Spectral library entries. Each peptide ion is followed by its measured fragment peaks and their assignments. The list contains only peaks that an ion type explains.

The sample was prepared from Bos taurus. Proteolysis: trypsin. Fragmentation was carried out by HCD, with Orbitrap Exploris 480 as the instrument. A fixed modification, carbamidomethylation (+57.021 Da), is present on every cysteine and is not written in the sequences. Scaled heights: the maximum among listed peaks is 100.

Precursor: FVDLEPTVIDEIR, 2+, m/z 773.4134
```text
[120.08,47] (imm F)
[175.12,8] (y1)
[183.11,2] (internal TV-H2O)
[199.11,2] (internal PT)
[201.12,15] (internal TV)
[215.10,2] (internal VD)
[219.15,36] (a2)
[229.12,11] (internal DL)
[243.13,3] (internal LE)
[247.14,14] (b2)
[288.20,7] (y2)
[298.17,2] (internal PTV)
[358.16,10] (internal DLE)
[362.17,40] (b3)
[417.25,8] (y3)
[447.26,6] (a4)
[457.23,2] (internal VDLE)
[471.77,3] (y8(2+))
[475.25,3] (b4)
[532.27,3] (y4)
[604.29,2] (b5)
[645.36,6] (y5)
[744.42,4] (y6)
[845.47,5] (y7)
[924.52,4] (y8-H2O)
[942.53,100] (y8)
[1053.56,5] (y9-H2O)
[1071.57,18] (y9)
[1184.65,7] (y10)
[1299.68,21] (y11)
```
Est. probability: 0.99

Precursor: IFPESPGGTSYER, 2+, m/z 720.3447
```text
[120.08,31] (imm F)
[136.08,7] (imm Y)
[157.10,4] (internal SP-CO)
[175.12,17] (y1)
[185.09,5] (internal SP)
[199.11,31] (internal PE-CO)
[227.10,49] (internal PE)
[233.16,32] (a2)
[261.16,11] (b2)
[296.12,5] (internal PES-H2O)
[314.13,38] (internal PES)
[433.70,22] (y8(2+))
[468.21,10] (y9-H2O(2+))
[477.22,18] (y9(2+))
[554.26,4] (y4)
[581.26,6] (y11-H2O(2+))
[590.27,34] (y11(2+))
[663.80,7] (y12(2+))
[712.33,8] (y6)
[769.35,18] (y7)
[866.40,100] (y8)
[953.43,73] (y9)
[1064.46,4] (y10-H2O)
[1082.47,27] (y10)
[1179.53,65] (y11)
```
Est. probability: 0.99

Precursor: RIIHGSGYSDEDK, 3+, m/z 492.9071
```text
[110.07,72] (imm H)
[129.10,100] (y1-H2O)
[130.09,30] (y1-NH3)
[136.08,23] (imm Y)
[147.11,41] (y1)
[260.67,21] (b4(2+))
[262.14,12] (y2)
[355.28,12] (a3)
[361.21,9] (b7(2+))
[383.28,28] (b3)
[520.34,10] (b4)
[543.77,9] (b10(2+))
[593.24,11] (y5)
```
Est. probability: 0.99